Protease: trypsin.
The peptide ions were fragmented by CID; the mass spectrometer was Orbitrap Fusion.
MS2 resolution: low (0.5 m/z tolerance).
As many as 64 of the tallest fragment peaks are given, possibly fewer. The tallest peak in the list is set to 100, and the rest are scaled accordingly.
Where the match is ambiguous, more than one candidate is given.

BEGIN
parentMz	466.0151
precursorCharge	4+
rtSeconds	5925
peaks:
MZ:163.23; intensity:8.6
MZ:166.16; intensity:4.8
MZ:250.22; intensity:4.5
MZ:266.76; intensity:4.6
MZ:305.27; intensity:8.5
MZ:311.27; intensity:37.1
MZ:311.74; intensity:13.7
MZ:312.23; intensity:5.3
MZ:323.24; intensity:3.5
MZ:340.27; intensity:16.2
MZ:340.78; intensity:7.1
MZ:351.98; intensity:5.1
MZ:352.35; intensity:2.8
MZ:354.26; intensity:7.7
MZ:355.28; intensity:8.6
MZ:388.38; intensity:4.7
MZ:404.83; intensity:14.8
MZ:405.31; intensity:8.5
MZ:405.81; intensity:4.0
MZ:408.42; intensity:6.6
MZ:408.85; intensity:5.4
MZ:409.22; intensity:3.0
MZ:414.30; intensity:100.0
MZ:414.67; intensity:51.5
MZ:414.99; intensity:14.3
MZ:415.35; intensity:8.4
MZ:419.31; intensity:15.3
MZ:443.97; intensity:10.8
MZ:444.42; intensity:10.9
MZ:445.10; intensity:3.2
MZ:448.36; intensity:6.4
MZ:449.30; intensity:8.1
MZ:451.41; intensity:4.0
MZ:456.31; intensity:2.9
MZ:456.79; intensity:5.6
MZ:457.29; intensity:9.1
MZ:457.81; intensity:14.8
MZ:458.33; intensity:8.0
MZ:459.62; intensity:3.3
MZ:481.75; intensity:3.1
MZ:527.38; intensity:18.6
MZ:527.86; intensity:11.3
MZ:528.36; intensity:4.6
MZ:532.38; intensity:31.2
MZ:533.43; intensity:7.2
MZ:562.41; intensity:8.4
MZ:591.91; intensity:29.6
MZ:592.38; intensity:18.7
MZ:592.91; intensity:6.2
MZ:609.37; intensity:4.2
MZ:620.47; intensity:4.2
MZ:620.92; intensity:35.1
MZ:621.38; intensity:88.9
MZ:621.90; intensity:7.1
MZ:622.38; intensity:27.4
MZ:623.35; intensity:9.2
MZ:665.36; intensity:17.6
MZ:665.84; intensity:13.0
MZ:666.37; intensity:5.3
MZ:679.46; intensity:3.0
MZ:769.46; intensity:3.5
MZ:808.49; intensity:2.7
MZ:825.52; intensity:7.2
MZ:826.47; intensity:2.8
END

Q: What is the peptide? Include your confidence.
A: (itraq8)-NIFEK(itraq8)PFMAR - strong, 95%

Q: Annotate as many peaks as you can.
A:
| m/z | ion |
|---|---|
| 621.38 | y5 |
| 311.27 | y5++ |
| 527.38 | y6++ +K(itraq8) |
| 591.91 | y7++ +E |
| 665.36 | y8++ +F |
| 419.31 | b1 +(itraq8)-N |
| 532.38 | b2 +I |
| 679.46 | b3 +F |
| 620.92 | b5++ +EK(itraq8) |
| 533.43 | b2 isotope |

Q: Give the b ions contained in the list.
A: b1, b2, b3 and b5.

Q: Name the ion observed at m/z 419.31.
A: Peak at m/z 419.31, assigned b1: the first residue (N), charge 1+.

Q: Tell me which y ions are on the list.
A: y5, y6, y7 and y8.

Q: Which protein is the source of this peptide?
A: Lactadherin (Mfge8, P70490), residues 396 to 405.